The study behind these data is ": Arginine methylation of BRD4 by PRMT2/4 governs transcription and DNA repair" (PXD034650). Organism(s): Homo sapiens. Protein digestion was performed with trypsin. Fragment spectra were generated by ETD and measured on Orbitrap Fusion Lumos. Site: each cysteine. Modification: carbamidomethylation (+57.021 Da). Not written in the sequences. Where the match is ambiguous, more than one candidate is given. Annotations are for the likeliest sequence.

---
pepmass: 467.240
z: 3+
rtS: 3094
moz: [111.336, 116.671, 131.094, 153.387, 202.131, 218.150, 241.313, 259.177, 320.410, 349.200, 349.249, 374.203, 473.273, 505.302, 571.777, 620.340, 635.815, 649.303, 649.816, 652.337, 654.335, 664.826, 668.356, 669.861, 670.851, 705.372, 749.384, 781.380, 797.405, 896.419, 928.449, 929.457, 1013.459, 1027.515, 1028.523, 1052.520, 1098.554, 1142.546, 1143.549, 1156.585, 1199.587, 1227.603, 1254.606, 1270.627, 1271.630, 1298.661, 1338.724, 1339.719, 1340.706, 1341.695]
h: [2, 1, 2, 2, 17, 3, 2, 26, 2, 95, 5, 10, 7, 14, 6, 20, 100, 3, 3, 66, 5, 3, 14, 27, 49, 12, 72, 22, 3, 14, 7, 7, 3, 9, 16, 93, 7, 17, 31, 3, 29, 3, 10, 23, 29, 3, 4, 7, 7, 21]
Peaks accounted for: y2+ 218.150, y5+ 668.356, z1+ 131.094, z2+ 202.131, z3+ 349.200, z4+ 505.302, z5+ 652.337, z6+ 781.380, z7+ 928.449, z8+ 1027.515, z9+ 1142.546, z9++ 571.777, c2+ 259.177, c3+ 374.203, c4+ 473.273, c5+ 620.340, c6+ 749.384, c7+ 896.419, c8+ 1052.520, c9+ 1199.587, c10+ 1270.627, c10++ 635.815, z7+H+ 929.457, z8+H+ 1028.523, z9+H+ 1143.549, c10+ 13C 1271.630
Assignment: LQDVFEM[Oxidation]RFAK
P(correct): 99%
Other candidates: none
Formula: C63H98N16O18S
Calculated mass: 1398.6966 Da
Cleavages seen: 9 of 10
Neutral mass: 1398.698 Da